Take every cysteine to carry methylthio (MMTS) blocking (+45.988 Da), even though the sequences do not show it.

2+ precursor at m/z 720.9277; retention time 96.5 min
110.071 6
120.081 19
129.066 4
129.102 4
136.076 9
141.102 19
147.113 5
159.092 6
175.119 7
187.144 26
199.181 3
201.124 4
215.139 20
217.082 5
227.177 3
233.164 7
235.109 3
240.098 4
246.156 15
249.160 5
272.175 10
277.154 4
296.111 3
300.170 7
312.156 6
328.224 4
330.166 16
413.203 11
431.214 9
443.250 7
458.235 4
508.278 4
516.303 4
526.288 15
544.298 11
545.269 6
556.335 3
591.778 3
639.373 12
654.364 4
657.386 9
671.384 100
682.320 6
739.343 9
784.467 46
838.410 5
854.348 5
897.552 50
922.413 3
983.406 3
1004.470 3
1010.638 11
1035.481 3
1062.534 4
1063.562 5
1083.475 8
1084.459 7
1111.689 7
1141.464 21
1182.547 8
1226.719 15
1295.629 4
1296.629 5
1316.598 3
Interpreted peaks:
m/z 671.38: y6
m/z 897.55: y8
m/z 784.47: y7
m/z 187.14: a2
m/z 215.14: b2
m/z 330.17: b3
m/z 1226.72: y11
m/z 526.29: b5-H2O
m/z 639.37: b6-H2O
m/z 413.20: b4-H2O
m/z 544.30: b5
m/z 1010.64: y9
m/z 431.21: b4
m/z 657.39: b6
m/z 175.12: y1
m/z 1111.69: y10
m/z 443.25: int LDTL
m/z 312.16: b3-H2O
m/z 217.08: int DT
m/z 516.30: a5
m/z 328.22: int TLL
m/z 654.36: y6-NH3
m/z 227.18: int LL
m/z 199.18: int LL-CO
Possible peptides:
- TLDTLLLPTANIR: near certain
Theoretical neutral mass: 1439.8348 Da
Mass error: +4.2 ppm
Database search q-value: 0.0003

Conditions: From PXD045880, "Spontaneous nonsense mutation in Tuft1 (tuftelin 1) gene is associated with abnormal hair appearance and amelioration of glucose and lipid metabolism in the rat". Sample organism: Rattus norvegicus. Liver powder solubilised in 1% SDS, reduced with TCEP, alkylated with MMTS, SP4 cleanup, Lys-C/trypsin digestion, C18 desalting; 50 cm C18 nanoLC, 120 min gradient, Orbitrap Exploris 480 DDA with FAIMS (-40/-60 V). Experimental condition: strain: BXH6 recombinant inbred; material: liver; genotype: wild type. The proteins had been digested by trypsin. Instrument: Orbitrap Exploris 480, HCD.